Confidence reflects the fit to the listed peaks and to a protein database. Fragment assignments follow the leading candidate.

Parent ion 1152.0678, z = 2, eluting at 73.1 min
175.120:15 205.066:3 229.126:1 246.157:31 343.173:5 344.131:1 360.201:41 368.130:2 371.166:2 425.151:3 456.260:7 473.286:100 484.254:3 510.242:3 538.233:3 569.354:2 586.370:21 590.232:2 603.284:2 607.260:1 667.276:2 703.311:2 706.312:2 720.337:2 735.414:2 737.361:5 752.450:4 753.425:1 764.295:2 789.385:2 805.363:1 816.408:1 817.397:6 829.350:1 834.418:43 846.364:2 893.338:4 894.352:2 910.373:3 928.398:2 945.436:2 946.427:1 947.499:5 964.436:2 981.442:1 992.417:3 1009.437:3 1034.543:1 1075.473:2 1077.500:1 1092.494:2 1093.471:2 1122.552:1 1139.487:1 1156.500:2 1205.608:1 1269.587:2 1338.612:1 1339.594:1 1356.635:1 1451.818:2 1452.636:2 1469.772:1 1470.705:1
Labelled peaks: y1 +R at 175.120, y2 +A at 246.157, y3 +N at 360.201, y4 +L at 473.286, y5 +I at 586.370, y6 +C(triox) at 737.361, y7 +P at 834.418, y8 +L at 947.499, y9 +S at 1034.543, b2 +GM(ox) at 205.066, b3 +Y at 368.130, b4 +G at 425.151, b5 +I at 538.233, b6 +E at 667.276, b8 +NE at 910.373, b9 +V at 1009.437, b10 +F at 1156.500, b11 +L at 1269.587, b12 +S at 1356.635, y3-NH3 at 343.173, y4-NH3 at 456.260, y6-NH3 at 720.337, y7-NH3 at 817.397, b6-CH4SO at 603.284, b7-NH3 at 764.295, b8-CH4SO at 846.364, b8-NH3 at 893.338, b9-CH4SO at 945.436, b9-NH3 at 992.417, b10-NH3 at 1139.487, b12-H2O at 1338.612, b12-NH3 at 1339.594, a5 at 510.242, a9 at 981.442
Top candidate: GM(ox)YGIENEVFLSLPC(triox)ILNAR [90%]
Formula: C100H159N25O33S2; Calculated monoisotopic mass: 2302.0974 Da; Precursor error: +10.3 ppm; Matched intensity: 87%; Backbone bonds with an ion: 17 of 19; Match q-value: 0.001; Taxon: Homo sapiens

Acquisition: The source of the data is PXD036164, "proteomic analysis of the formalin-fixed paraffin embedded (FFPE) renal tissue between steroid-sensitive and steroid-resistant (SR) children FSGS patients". The sample was sourced from Homo sapiens. Sample conditions: material: kidney biopsy, formalin-fixed paraffin-embedded; clinical group: focal segmental glomerulosclerosis (children). The protease used was trypsin. Fragmentation: HCD; instrument: Q Exactive HF.